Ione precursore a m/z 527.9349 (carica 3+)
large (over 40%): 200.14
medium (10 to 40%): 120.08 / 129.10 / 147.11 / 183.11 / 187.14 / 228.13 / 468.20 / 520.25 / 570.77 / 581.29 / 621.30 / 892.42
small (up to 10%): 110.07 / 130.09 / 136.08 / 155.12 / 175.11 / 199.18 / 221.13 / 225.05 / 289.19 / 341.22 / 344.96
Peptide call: NLLTTFTSHYDAAK
Match probability: 0.99
Intensity explained: 67% | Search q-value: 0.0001 | Protein match: ABC cassette-containing protein (THAPSDRAFT_262083, B8C1A4) | Protein positions: 285-298
Fragment matches: 110.07 immonium H, 120.08 immonium F, 129.10 y(1)-H2O, 130.09 y(1)-NH3, 136.08 immonium Y, 147.11 y(1), 200.14 a(2), 228.13 b(2), 289.19 y(3), 341.22 b(3), 520.25 y(9)^2, 570.77 y(10)^2, 621.30 y(11)^2, 892.42 y(8)

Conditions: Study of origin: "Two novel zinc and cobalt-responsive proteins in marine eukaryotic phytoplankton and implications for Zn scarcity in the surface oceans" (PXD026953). Experimental condition: organism: Thalassiosira pseudonana; strain: CCMP1335; material: whole cells; treatment: zinc added (no cobalt); time: log phase; medium: EDTA-buffered trace metal seawater medium. The peptides result from digestion with trypsin. Acquisition was done on Q Exactive.